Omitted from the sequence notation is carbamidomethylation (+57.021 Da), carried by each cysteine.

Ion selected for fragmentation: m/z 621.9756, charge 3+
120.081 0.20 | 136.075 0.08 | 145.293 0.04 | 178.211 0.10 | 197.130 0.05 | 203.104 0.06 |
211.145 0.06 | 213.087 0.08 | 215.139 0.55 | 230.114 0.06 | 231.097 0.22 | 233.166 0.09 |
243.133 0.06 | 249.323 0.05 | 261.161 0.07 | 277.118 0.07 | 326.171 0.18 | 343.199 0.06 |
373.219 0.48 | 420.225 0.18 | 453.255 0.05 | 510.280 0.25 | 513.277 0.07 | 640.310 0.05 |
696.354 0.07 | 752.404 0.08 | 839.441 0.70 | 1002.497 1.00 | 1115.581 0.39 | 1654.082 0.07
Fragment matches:
373.22: y3+
510.28: y4+
752.40: y6+
839.44: y7+
420.23: y7++
1002.50: y8+
1115.58: y9+
696.35: y11++
243.13: b2+
326.17: b3-H2O+
215.14: a2+
203.10: internal TE-CO
213.09: internal TE-H2O
231.10: internal TE
233.17: internal FL-CO
261.16: internal FL
277.12: internal EF
120.08: immonium F
136.08: immonium Y
Peptide: ELTEEFLYSEIHPTR (99%)
PTMs: none
Elemental formula: C84H126N20O28
Error: -0.0 ppm
Intensity explained: 88%
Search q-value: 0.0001
Source protein: Twinfilin (LOC113495027, A0A7E5VM58)
Position in protein: 301-315
Measured neutral mass: 1862.905 Da
Order not fixed by the main ion series: E1-L2, T3-E4, E5-F6, E10-I11, P13-R15

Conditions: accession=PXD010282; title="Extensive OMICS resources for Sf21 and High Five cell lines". Organisms in this study: Spodoptera frugiperda and Trichoplusia ni. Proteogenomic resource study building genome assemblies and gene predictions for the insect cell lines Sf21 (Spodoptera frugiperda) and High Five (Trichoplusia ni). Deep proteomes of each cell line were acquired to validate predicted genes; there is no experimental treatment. Conditions of this sample: strain: High Five; material: cells; extract: tryptic peptides, high pH reversed-phase prefractionated; method: MaxQuant Andromeda peak list, HCD FTMS. Protease used: trypsin. Fragment m/z values are singly charged equivalents where a charge could be assigned, and as recorded otherwise.